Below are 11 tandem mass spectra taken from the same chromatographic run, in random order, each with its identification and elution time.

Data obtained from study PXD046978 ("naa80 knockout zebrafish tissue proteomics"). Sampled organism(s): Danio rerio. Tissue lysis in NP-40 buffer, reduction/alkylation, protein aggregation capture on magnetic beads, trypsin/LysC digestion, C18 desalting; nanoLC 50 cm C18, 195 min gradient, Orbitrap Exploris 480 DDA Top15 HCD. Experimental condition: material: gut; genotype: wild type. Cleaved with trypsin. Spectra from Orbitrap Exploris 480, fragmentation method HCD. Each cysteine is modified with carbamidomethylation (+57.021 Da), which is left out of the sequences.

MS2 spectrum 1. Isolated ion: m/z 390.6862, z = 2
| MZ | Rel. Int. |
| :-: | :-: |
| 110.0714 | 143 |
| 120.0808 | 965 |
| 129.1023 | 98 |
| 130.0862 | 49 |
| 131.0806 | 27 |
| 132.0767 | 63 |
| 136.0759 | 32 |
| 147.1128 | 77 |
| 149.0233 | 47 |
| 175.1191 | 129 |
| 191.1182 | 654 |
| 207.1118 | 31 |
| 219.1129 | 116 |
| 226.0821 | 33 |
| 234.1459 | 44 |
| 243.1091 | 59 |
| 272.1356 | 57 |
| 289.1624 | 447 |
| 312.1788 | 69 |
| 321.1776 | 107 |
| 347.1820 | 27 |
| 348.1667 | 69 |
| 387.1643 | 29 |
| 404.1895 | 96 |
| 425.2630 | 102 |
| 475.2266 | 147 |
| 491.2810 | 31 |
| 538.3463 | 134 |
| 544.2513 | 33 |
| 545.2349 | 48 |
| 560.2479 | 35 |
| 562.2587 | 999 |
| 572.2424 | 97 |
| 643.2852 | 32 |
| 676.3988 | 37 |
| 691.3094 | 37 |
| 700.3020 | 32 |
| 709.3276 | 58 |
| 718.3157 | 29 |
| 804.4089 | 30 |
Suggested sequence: AFSADNR
Confidence: near certain, 99%
Interpreted peaks:
m/z 562.2587: y5
m/z 120.0808: imm. F
m/z 191.1182: a2
m/z 289.1624: y2
m/z 475.2266: y4
m/z 175.1191: y1
m/z 219.1129: b2
m/z 404.1895: y3
m/z 709.3276: y6
m/z 272.1356: y2-NH3
m/z 545.2349: y5-NH3
m/z 544.2513: y5-H2O
m/z 387.1643: y3-NH3
tR = 23.1 min

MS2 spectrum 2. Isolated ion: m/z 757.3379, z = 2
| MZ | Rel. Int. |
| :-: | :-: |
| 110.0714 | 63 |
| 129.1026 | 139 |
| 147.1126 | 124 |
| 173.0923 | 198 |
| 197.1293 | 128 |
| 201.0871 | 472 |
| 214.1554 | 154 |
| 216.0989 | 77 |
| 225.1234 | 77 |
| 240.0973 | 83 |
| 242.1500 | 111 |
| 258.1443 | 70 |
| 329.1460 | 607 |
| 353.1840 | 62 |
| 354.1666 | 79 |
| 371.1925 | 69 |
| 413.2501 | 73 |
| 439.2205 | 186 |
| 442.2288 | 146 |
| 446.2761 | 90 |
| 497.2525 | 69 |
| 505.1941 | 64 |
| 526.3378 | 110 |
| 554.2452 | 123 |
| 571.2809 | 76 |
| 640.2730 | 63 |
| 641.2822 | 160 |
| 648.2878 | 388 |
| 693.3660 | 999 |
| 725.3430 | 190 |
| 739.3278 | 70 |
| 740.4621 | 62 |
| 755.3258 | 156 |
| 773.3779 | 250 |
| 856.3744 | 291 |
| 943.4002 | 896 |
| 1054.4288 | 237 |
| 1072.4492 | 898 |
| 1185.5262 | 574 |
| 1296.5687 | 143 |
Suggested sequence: AEQLESTNSDYEK
Confidence: near certain, 99%
Interpreted peaks:
m/z 1072.4492: y9
m/z 943.4002: y8
m/z 329.1460: b3
m/z 1185.5262: y10
m/z 201.0871: b2
m/z 648.2878: y11-H2O 2+
m/z 856.3744: y7
m/z 1054.4288: y9-H2O
m/z 173.0923: a2
m/z 439.2205: y3
m/z 641.2822: y5
m/z 755.3258: y6
m/z 214.1554: internal QL-CO
m/z 442.2288: b4
m/z 1296.5687: y11-NH3
m/z 129.1026: y1-H2O
m/z 147.1126: y1
m/z 554.2452: y4
m/z 242.1500: internal QL
m/z 216.0989: internal TN
m/z 571.2809: b5
m/z 258.1443: y2-H2O
m/z 371.1925: internal EQL
m/z 353.1840: internal EQL-H2O
tR = 28.5 min

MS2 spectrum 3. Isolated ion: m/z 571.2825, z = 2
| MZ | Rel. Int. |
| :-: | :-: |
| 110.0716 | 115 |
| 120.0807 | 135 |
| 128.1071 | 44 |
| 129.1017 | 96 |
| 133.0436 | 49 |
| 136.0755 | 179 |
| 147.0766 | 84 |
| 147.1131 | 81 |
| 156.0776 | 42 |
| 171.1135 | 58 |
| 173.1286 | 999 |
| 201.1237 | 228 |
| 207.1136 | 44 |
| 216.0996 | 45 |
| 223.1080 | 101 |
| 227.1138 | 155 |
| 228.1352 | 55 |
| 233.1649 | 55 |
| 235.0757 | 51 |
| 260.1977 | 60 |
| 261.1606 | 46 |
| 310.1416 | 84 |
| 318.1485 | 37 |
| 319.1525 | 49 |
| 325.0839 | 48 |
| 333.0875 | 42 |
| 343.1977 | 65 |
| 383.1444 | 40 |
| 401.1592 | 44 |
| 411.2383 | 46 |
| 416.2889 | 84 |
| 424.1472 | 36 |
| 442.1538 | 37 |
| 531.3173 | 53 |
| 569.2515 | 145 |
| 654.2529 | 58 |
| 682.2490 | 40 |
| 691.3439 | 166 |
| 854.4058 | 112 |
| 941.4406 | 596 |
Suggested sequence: SISYCDGVLK
Confidence: near certain, 99%
Interpreted peaks:
m/z 173.1286: a2
m/z 941.4406: y8
m/z 201.1237: b2
m/z 136.0755: imm. Y
m/z 691.3439: y6
m/z 854.4058: y7
m/z 129.1017: y1-H2O
m/z 416.2889: y4
m/z 147.1131: y1
m/z 260.1977: y2
m/z 531.3173: y5
m/z 133.0436: imm. C(cam)
m/z 333.0875: internal CDG
tR = 54.8 min

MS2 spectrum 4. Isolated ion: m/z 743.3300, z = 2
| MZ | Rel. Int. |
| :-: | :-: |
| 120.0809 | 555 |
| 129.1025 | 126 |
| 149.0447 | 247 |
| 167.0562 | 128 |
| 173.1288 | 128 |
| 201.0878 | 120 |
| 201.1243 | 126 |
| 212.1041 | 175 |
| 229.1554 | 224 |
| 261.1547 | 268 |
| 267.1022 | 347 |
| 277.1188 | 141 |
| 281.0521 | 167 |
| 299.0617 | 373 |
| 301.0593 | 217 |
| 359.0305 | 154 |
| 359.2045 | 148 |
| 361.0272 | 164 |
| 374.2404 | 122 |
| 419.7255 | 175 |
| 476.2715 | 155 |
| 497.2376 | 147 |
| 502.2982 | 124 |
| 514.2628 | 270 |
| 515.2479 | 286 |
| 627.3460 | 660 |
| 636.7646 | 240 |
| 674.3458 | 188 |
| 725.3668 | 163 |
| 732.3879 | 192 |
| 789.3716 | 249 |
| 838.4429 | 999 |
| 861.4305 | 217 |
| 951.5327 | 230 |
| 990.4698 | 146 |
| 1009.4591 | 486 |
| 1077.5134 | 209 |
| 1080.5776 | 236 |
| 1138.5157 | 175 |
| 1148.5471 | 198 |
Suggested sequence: EAFEGYDSIDSPR
Confidence: near certain, 99%
Interpreted peaks:
m/z 120.0809: imm. F
m/z 1009.4591: y9
m/z 789.3716: y7
m/z 674.3458: y6
m/z 1138.5157: y10
m/z 359.2045: y3
m/z 201.0878: b2
tR = 68.9 min

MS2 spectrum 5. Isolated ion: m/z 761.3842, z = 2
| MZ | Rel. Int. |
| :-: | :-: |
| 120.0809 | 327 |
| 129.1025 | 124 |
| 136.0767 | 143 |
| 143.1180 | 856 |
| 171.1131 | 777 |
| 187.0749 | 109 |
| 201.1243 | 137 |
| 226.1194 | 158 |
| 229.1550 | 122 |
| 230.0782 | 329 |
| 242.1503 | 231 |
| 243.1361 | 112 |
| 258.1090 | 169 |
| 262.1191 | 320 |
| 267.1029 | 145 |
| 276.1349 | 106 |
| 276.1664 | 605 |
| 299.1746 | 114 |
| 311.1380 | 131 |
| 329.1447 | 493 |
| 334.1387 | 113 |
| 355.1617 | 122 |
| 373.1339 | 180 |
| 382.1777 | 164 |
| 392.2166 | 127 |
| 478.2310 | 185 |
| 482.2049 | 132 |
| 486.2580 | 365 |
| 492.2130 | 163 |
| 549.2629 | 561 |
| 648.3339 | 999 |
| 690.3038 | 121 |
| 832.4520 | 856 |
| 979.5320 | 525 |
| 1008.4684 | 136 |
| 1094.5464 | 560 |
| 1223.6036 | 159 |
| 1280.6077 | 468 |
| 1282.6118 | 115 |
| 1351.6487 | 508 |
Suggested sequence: AVAGEDFAIVASDTR
Confidence: near certain, 99%
Interpreted peaks:
m/z 648.3339: y6
m/z 143.1180: a2
m/z 832.4520: y8
m/z 171.1131: b2
m/z 276.1664: y2
m/z 549.2629: y5
m/z 1094.5464: y10
m/z 979.5320: y9
m/z 1351.6487: y13
m/z 1280.6077: y12
m/z 120.0809: imm. F
m/z 242.1503: b3
m/z 478.2310: y4
m/z 373.1339: internal AGED
m/z 258.1090: internal AGE
m/z 1223.6036: y11
m/z 690.3038: b7
m/z 299.1746: b4
m/z 334.1387: internal DFA
tR = 83.7 min

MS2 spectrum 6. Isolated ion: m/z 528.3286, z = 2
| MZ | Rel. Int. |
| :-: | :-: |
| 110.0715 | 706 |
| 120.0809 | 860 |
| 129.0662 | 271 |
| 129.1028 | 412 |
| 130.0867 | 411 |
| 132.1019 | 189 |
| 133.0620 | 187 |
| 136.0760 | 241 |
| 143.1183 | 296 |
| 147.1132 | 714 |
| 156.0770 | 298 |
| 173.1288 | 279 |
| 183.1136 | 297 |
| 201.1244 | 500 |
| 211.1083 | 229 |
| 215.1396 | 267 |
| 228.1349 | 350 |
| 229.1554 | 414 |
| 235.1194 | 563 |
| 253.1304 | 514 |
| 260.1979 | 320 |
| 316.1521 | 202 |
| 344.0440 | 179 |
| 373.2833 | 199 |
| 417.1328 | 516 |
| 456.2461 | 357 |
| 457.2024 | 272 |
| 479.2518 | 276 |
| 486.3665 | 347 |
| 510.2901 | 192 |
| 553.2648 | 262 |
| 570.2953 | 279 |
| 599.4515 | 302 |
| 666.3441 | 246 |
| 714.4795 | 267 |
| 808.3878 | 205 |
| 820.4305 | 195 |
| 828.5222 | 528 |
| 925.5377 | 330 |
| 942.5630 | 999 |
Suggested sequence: INNDILLIK
Confidence: near certain, 99%
Interpreted peaks:
m/z 942.5630: y8
m/z 147.1132: y1
m/z 828.5222: y7
m/z 129.1028: y1-H2O
m/z 130.0867: y1-NH3
m/z 456.2461: internal NDIL
m/z 228.1349: b2
m/z 486.3665: y4
m/z 925.5377: y8-NH3
m/z 260.1979: y2
m/z 599.4515: y5
m/z 570.2953: b5
m/z 457.2024: b4
m/z 714.4795: y6
m/z 553.2648: b5-NH3
m/z 666.3441: b6-NH3
m/z 211.1083: b2-NH3
m/z 373.2833: y3
tR = 84.0 min

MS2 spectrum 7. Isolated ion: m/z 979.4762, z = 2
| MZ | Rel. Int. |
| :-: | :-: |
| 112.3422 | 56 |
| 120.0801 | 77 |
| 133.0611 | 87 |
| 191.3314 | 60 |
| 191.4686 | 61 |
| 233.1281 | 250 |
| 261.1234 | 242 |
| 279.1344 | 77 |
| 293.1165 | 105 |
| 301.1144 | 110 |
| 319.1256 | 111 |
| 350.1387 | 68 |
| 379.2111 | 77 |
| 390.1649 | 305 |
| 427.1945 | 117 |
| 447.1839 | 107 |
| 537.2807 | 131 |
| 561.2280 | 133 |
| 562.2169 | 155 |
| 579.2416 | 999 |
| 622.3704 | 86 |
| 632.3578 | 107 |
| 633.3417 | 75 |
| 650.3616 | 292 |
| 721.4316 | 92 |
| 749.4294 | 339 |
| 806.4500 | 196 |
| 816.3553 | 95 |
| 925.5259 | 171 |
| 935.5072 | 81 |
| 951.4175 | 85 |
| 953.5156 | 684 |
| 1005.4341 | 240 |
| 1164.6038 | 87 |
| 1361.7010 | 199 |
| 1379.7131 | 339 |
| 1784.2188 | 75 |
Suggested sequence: LQHGTIVGFPNSQPYEGN
Confidence: near certain, 99%
Interpreted peaks:
m/z 579.2416: y5
m/z 953.5156: b9
m/z 749.4294: b7
m/z 1379.7131: b13
m/z 390.1649: internal PYE
m/z 650.3616: b6
m/z 233.1281: internal PY-CO
m/z 261.1234: internal PY
m/z 1005.4341: y9
m/z 1361.7010: b13-H2O
m/z 806.4500: b8
m/z 925.5259: a9
m/z 562.2169: y5-NH3
m/z 561.2280: y5-H2O
m/z 537.2807: b5
m/z 427.1945: internal PNSQ
m/z 319.1256: y3
m/z 301.1144: y3-H2O
m/z 632.3578: b6-H2O
m/z 721.4316: a7
m/z 133.0611: y1
m/z 1164.6038: b11
m/z 622.3704: a6
m/z 935.5072: b9-H2O
m/z 379.2111: b3
m/z 120.0801: imm. F
m/z 633.3417: b6-NH3
tR = 81.3 min

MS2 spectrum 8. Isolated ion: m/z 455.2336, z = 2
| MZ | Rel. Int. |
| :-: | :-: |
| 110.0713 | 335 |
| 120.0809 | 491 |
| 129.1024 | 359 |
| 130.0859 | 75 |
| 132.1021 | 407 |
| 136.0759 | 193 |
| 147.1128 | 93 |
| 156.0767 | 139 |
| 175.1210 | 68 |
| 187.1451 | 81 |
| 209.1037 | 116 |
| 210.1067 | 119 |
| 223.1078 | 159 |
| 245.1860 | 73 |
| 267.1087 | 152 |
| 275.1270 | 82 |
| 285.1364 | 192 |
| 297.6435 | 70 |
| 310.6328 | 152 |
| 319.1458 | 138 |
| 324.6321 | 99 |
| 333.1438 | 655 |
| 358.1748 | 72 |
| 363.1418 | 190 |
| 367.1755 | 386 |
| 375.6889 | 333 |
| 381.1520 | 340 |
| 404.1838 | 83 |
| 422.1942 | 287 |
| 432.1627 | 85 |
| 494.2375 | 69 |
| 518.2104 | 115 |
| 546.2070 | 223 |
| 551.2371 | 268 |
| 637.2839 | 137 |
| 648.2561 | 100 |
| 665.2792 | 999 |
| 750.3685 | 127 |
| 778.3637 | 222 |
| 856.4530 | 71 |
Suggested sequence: FHHENII
Confidence: very likely, 95%
Interpreted peaks:
m/z 665.2792: b5
m/z 333.1438: b5 2+
m/z 120.0809: imm. F
m/z 132.1021: y1
m/z 381.1520: internal HEN
m/z 110.0713: imm. H
m/z 422.1942: b3
m/z 551.2371: b4
m/z 778.3637: b6
m/z 285.1364: b2
m/z 363.1418: internal HEN-H2O
m/z 267.1087: internal HE
m/z 637.2839: a5
m/z 750.3685: a6
m/z 518.2104: internal HHEN
m/z 648.2561: b5-NH3
m/z 324.6321: b5-NH3 2+
m/z 404.1838: b3-H2O
m/z 275.1270: internal HH
m/z 245.1860: y2
m/z 494.2375: internal HENI
tR = 31.9 min

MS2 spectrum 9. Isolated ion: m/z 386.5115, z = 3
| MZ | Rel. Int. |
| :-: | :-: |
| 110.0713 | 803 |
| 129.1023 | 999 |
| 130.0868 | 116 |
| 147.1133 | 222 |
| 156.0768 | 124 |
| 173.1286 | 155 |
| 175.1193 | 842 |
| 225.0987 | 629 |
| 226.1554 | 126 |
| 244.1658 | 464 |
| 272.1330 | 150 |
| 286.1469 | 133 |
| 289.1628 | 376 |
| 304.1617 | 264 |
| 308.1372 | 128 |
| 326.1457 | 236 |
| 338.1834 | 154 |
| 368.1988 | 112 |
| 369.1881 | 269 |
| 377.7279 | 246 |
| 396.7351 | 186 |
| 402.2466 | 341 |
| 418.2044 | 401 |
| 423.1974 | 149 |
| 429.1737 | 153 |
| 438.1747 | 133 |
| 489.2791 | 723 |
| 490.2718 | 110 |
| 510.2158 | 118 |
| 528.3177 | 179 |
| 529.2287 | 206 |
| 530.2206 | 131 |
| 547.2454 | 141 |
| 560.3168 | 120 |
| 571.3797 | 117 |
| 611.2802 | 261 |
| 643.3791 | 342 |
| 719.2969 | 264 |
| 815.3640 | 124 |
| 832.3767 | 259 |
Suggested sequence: TSHLGDENER
Confidence: near certain, 99%
Interpreted peaks:
m/z 175.1193: y1
m/z 110.0713: imm. H
m/z 418.2044: y3
m/z 304.1617: y2
m/z 719.2969: y6
m/z 611.2802: b6
m/z 832.3767: y7
m/z 326.1457: b3
m/z 338.1834: internal SHL
m/z 423.1974: internal HLGD
m/z 547.2454: y4
m/z 286.1469: y2-H2O
m/z 530.2206: y4-NH3
m/z 308.1372: b3-H2O
tR = 22.0 min

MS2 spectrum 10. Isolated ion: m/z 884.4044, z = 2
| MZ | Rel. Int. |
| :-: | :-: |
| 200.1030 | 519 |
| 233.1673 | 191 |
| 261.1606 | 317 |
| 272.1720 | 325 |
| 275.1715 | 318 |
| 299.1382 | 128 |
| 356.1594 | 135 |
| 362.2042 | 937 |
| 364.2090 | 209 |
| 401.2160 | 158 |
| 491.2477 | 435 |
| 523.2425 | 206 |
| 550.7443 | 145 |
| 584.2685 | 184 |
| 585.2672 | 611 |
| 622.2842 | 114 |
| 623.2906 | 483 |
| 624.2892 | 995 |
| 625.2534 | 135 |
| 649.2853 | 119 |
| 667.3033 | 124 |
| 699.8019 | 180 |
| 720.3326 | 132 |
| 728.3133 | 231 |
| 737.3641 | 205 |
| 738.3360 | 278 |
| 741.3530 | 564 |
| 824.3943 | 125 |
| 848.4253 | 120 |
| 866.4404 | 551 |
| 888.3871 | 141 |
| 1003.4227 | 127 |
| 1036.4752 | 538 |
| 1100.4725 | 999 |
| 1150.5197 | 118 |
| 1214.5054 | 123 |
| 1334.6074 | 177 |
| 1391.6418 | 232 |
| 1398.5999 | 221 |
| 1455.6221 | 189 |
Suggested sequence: AQLGPSNPDM[Oxidation]PQDEPR
Confidence: near certain, 99%
Interpreted peaks:
m/z 1100.4725: y9
m/z 741.3530: y6
m/z 1036.4752: y9-CH4SO
m/z 200.1030: b2
m/z 272.1720: y2
m/z 728.3133: y13 2+
m/z 1398.5999: y12
m/z 1455.6221: y13
m/z 699.8019: y12 2+
m/z 1334.6074: y12-CH4SO
m/z 401.2160: y3
m/z 550.7443: y9 2+
m/z 888.3871: y7
m/z 356.1594: internal GPSN
m/z 299.1382: internal PSN
m/z 1003.4227: y8
m/z 824.3943: y7-CH4SO
m/z 1214.5054: y10
m/z 1150.5197: y10-CH4SO
tR = 35.9 min

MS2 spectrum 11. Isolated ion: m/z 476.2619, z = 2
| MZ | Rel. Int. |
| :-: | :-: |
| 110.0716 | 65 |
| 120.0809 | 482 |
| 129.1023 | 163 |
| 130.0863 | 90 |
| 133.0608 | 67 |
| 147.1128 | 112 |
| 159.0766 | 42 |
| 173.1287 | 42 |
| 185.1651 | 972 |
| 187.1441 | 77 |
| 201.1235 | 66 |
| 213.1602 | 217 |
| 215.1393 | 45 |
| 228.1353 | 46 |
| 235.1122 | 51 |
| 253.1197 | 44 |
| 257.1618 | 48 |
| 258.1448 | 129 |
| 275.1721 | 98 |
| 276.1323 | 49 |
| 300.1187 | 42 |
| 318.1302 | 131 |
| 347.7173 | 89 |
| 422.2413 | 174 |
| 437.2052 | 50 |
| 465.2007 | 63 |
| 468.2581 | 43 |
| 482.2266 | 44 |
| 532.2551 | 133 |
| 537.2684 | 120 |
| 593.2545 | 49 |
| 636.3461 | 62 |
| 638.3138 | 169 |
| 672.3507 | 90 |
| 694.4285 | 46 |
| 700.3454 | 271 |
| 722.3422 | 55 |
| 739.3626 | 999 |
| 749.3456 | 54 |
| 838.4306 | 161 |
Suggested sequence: LVTTDFQK
Confidence: near certain, 99%
Interpreted peaks:
m/z 739.3626: y6
m/z 185.1651: a2
m/z 120.0809: imm. F
m/z 213.1602: b2
m/z 422.2413: y3
m/z 638.3138: y5
m/z 129.1023: y1-H2O
m/z 838.4306: y7
m/z 318.1302: internal TTD
m/z 258.1448: y2-NH3
m/z 537.2684: y4
m/z 147.1128: y1
m/z 275.1721: y2
m/z 130.0863: y1-NH3
m/z 201.1235: internal VT
m/z 465.2007: internal TTDF
m/z 722.3422: y6-NH3
m/z 276.1323: internal FQ
m/z 257.1618: y2-H2O
m/z 300.1187: internal TTD-H2O
m/z 173.1287: internal VT-CO
tR = 38.1 min